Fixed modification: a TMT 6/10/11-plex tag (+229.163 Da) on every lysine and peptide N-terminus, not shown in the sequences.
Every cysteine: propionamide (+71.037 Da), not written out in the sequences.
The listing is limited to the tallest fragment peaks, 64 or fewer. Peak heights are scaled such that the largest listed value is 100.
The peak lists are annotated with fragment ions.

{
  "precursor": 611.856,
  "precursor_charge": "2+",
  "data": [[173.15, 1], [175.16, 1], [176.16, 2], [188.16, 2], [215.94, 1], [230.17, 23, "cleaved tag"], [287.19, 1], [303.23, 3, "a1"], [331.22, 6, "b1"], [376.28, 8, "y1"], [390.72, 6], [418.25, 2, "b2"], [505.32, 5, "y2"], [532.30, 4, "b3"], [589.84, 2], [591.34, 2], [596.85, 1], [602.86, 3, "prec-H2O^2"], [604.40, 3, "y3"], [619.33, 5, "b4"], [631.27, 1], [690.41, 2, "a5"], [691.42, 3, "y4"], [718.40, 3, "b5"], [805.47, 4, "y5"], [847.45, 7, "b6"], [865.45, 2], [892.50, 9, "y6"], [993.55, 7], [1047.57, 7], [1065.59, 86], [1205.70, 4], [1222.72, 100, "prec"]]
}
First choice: TSNSVEK
Certainty: 0.99
Formula: C46[13C]8H93N11[15N]2O18; Share of listed intensity explained: 60%; Bonds covered: 6 of 6; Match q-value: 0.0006; Protein's organism: Mus musculus; Observed mass: 1221.697 Da

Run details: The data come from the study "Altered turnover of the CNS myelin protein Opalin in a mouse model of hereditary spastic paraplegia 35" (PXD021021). Derived from Mus musculus. The digesting enzyme was trypsin. Instrument of acquisition: LTQ Orbitrap Velos. The software merged each recognised isotope cluster into one peak at charge 1.